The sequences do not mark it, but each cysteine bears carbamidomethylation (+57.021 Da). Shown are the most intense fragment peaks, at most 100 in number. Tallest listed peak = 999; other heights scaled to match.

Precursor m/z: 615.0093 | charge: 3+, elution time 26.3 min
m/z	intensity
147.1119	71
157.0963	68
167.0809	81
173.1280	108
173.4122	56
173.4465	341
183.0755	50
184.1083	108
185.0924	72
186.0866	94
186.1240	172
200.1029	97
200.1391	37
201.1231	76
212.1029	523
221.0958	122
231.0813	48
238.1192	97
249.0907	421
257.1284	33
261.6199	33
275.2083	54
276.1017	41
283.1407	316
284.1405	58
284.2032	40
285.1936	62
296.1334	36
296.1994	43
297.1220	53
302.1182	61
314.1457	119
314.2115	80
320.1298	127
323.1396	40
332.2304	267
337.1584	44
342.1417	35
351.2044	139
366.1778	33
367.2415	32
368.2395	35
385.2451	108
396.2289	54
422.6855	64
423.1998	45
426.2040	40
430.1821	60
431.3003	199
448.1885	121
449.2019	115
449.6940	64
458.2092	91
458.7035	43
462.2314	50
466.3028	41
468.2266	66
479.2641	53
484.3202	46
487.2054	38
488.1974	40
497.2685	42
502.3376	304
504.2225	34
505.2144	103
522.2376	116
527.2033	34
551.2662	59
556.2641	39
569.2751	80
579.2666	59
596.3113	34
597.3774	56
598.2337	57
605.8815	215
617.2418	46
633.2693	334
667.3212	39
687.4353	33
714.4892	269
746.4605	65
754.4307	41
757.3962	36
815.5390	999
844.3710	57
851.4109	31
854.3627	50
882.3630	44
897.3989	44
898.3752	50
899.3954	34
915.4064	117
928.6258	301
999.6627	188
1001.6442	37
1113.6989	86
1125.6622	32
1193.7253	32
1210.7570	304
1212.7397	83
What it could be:
1) M[Oxidation]TAQGQPNAITVLAVGKK [99%]
Mods: oxidation on M1
Molecular formula: C79H139N23O25S
Theoretical neutral mass: 1842.0033 Da
Explained intensity: 70%
Bonds covered: 15 of 17
From protein: Fructose-1,6-bisphosphatase (glpX, D5RCD7)
Measured neutral mass: 1842.006 Da
Explained peaks:
147.11,y1
157.10,internal VG
173.13,internal TV-CO
184.11,internal PN-CO
185.09,b2-CH4SO
186.09,internal QG
186.12,internal GK
200.10,internal AQ
201.12,internal TV
212.10,internal PN
221.10,a2
231.08,b2-H2O
249.09,b2
275.21,y2
283.14,internal GQP
285.19,internal VGK
296.20,internal ITV-H2O
302.12,b3-H2O
314.15,internal QGQ
314.21,internal ITV
320.13,b3
332.23,y3
385.25,internal AITV
396.23,internal PNAI
430.18,b4-H2O
431.30,y4
448.19,b4
487.21,b5-H2O
502.34,y5
505.21,b5
569.28,b6-CH4SO
597.38,y12-NH3++
605.88,y12++
633.27,b6
714.49,y7
815.54,y8
844.37,b8
851.41,b9-CH4SO
897.40,b9-H2O
898.38,b9-NH3
915.41,b9
928.63,y9
999.66,y10
1113.70,y11
1193.73,y12-NH3
1210.76,y12

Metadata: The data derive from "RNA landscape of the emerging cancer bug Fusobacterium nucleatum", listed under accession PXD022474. Taxonomy: Fusobacterium nucleatum subsp. nucleatum ATCC 23726. Experimental condition: strain: ATCC 23726. Digestion protease: trypsin. Instrument and fragmentation method: Orbitrap Fusion, HCD.